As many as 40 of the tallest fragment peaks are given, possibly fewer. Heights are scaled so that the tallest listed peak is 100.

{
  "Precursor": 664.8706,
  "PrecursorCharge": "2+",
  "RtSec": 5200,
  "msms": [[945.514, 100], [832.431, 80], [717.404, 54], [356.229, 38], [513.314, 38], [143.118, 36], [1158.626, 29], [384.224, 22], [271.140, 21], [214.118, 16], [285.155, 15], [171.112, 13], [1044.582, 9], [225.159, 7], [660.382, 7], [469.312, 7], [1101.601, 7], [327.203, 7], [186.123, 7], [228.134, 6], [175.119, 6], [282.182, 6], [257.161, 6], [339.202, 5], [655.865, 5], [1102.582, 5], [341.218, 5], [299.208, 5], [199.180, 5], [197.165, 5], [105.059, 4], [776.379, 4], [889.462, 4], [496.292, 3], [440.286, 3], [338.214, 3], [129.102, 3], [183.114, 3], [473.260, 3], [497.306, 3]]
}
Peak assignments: 175.119 y1+ +R, 513.314 y5+, 660.382 y6+ +F, 717.404 y7+ +G, 832.431 y8+ +D, 945.514 y9+ +I, 473.260 y9++, 1044.582 y10+ +V, 1101.601 y11+ +G, 1158.626 y12+ +G, 171.112 b2+ +GI, 228.134 b3+ +G, 285.155 b4+ +G, 384.224 b5+ +V, 497.306 b6+ +I, 496.292 y5-NH3+, 143.118 a2+, 257.161 a4+, 356.229 a5+, 469.312 a6+, 655.865 prec-H2O++, 214.118 internal GGV, 327.203 internal IGGV, 339.202 internal PAGI
Plausible peptides:
- GIGGVIDGFPAGIR	99%
Molecular formula: C60H97N17O17; Monoisotopic mass: 1327.7248 Da; Explained intensity: 85%; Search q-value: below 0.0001; Protein match: Chorismate synthase (aroC, A0A6N2RBV6); Position in protein: 21-34; Species: Bacteroides intestinalis
Probable second peptide in the scan: IINVLGSDGKLAE/2 at m/z 664.87, with 341.218 b3+, 440.286 b4+, 776.379 y8+, 889.462 y9+

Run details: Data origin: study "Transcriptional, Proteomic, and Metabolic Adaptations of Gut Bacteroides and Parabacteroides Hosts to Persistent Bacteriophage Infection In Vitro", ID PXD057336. For digestion, trypsin was used. Instrument: Orbitrap Exploris 480 (fragmentation by HCD).